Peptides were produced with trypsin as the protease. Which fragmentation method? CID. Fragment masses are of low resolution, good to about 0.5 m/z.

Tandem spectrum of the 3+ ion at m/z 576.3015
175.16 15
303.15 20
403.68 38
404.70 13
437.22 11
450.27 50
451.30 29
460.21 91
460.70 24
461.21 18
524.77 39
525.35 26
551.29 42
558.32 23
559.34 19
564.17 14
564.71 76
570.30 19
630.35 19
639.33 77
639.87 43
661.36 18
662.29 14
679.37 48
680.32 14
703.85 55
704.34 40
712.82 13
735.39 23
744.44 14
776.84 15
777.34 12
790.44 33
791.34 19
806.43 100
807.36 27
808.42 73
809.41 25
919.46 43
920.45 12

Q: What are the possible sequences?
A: {"[TMTpro]-DLSDAIEQTFQR": "99%"}

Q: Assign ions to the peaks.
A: y1 = 175.16 | y2 = 303.15 | y3 = 450.27 | b6 2+ = 460.21 | b7 2+ = 524.77 | y4 = 551.29 | precursor-H2O 3+ = 570.30 | b9-H2O 2+ = 630.35 | b9 2+ = 639.33 | y5-H2O = 661.36 | y5 = 679.37 | y5 isotope = 680.32 | b10-H2O 2+ = 703.85 | b10 2+ = 712.82 | b4 = 735.39 | b11 2+ = 776.84 | b5 = 806.43 | b5 isotope = 807.36 | y6 = 808.42 | y6 isotope = 809.41 | b6 = 919.46 | b6 isotope = 920.45

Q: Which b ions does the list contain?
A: b4, b5, b6, b7, b9, b10 and b11.

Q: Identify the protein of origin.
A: Cell division cycle-associated protein 2 (CDCA2, Q69YH5), residues 872 to 883.